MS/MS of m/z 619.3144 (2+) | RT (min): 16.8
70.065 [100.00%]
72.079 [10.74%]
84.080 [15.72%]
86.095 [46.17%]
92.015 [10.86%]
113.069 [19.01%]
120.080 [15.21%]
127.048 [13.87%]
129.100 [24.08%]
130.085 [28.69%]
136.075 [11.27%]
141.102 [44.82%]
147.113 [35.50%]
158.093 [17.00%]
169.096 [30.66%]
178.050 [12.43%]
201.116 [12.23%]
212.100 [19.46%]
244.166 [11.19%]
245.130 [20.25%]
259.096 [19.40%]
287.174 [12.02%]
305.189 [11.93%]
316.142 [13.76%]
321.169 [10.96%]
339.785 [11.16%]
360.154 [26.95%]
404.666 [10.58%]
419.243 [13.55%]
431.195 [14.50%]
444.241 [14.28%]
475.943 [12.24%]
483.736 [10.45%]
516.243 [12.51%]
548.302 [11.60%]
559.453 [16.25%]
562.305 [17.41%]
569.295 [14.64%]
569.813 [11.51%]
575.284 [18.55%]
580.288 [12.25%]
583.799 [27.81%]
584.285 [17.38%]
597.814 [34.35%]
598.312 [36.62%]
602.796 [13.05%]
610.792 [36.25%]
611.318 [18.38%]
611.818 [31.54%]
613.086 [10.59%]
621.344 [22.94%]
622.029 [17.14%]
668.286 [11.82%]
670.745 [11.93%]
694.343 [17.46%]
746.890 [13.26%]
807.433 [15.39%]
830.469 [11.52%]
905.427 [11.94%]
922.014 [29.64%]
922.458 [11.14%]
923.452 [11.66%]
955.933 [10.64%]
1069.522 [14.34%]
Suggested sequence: APFDLFEN[Deamidated]RK
Confidence: 80%
Not ruled out: APFDLFENR[Deamidated]K, 10%
These differ only in where the modification sits.
Peak identities (first sequence):
imm. P: 70.065
imm. L/I: 86.095
a2+: 141.102
p-NH3++: 610.792
y1+: 147.113
b2+: 169.096
y1-NH3+: 130.085
y9++: 583.799
PFD internal: 360.154
y1-H2O+: 129.100
y9-NH3++: 575.284
y5+: 694.343
imm. K-NH3: 84.080
y6+: 807.433
imm. F: 120.080
b4+: 431.195
y8+: 1069.522
y7-NH3+: 905.427
y7+: 922.458

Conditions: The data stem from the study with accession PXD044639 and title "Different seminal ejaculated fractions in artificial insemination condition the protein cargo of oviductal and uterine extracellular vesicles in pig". Sample: Sus scrofa domesticus. The sample: strain: Large White x Landrace crossbred sows; time: day 6 after onset of estrus or insemination; method: Agilent 6550 Q-TOF, reversed-phase C18, positive ESI, auto MS/MS. Cleavage enzyme: trypsin. The data were collected using CID fragmentation.